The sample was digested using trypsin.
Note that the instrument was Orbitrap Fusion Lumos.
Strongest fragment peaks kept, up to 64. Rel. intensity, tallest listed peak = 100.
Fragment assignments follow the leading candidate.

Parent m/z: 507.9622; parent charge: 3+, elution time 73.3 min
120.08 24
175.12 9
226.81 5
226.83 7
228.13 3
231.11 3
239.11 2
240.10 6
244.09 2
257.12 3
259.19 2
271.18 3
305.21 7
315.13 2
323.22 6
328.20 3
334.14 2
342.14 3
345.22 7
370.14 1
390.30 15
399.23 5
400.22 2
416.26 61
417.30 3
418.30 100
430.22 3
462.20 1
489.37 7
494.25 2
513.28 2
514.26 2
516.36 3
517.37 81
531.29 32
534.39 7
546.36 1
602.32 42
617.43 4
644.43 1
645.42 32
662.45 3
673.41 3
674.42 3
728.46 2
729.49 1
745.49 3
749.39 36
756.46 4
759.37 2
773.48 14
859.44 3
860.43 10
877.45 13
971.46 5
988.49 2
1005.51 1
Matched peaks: 120.08 -> imm(F); 175.12 -> y1; 228.13 -> internal VQ; 244.09 -> internal DAG; 257.12 -> internal QQ; 271.18 -> y2-NH3; 305.21 -> cleaved tag; 315.13 -> internal ADAG; 328.20 -> y3-NH3; 334.14 -> internal FAD; 345.22 -> y3; 390.30 -> a1; 399.23 -> y4-NH3; 416.26 -> y4; 418.30 -> b1; 430.22 -> y8-H2O^2; 462.20 -> internal QFAD; 489.37 -> a2; 494.25 -> y9-H2O^2; 513.28 -> y5-H2O; 514.26 -> y5-NH3; 517.37 -> b2; 531.29 -> y5; 602.32 -> y6; 617.43 -> a3; 645.42 -> b3; 745.49 -> a4; 749.39 -> y7; 756.46 -> b4-NH3; 773.48 -> b4; 859.44 -> y8-H2O; 860.43 -> y8-NH3; 877.45 -> y8; 988.49 -> y9-NH3; 1005.51 -> y9
Call: [+304.2071]-LVQQFADAGIR
Reliability: 99%
Close rivals: -
Mods: a TMTpro tag on the N-terminus; Molecular formula: C62[13C]7H113N17[15N]2O19; Matched intensity: 88%; Bond coverage: 9 of 10; Precursor neutral mass: 1520.865 Da; Order not fixed by the main ion series: G9-I10